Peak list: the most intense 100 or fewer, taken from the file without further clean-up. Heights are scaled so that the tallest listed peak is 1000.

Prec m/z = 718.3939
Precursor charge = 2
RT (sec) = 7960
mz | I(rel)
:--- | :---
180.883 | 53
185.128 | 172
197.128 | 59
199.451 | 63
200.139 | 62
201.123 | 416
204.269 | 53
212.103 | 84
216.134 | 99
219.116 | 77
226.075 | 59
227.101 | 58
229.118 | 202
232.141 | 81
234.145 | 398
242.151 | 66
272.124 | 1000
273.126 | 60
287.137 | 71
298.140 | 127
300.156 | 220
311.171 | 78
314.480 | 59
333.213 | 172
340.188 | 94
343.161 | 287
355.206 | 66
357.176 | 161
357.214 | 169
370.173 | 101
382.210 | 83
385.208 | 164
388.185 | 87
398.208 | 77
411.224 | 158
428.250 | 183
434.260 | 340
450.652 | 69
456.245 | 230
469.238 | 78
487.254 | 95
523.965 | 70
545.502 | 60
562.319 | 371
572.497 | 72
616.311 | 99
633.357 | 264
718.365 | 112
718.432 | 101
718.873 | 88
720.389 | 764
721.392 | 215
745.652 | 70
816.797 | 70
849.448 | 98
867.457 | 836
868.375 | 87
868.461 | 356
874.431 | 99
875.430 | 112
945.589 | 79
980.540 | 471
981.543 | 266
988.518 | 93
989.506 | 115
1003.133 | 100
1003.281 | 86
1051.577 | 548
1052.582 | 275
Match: GVDIALFSAGATVSK
Est. probability: 0.99
PTMs: none; Monoisotopic mass: 1434.7718 Da; Error: +1.0 ppm; Matched intensity: 69%; Source protein: Aspartate-semialdehyde dehydrogenase (asd, Q8KB62); Order not shown by the fragments: G1-D3, G10-A11, S14-K15
Annotated peaks:
internal-IA 185.128
internal-TV 201.123
y2-H2O+ 216.134
internal-DI 229.118
y2+ 234.145
b3+ 272.124
b3+ isotope 273.126
internal-SAGA 287.137
internal-DIA 300.156
y3+ 333.213
a4+ 357.214
b4+ 385.208
a5+ 428.250
y4+ 434.260
b5+ 456.245
y6+ 562.319
y7+ 633.357
y8+ 720.389
y8+ isotope 721.392
y9-H2O+ 849.448
y9+ 867.457
y9+ isotope 868.461
y10+ 980.540
y10+ isotope 981.543
y11+ 1051.577
y11+ isotope 1052.582

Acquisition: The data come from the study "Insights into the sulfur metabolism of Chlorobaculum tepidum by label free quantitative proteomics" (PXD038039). The sample is from Chlorobaculum tepidum TLS. Recorded for this sample: material: whole cell lysate; time: 20 hours post incubation. Proteins were digested with trypsin. Which fragmentation method? HCD.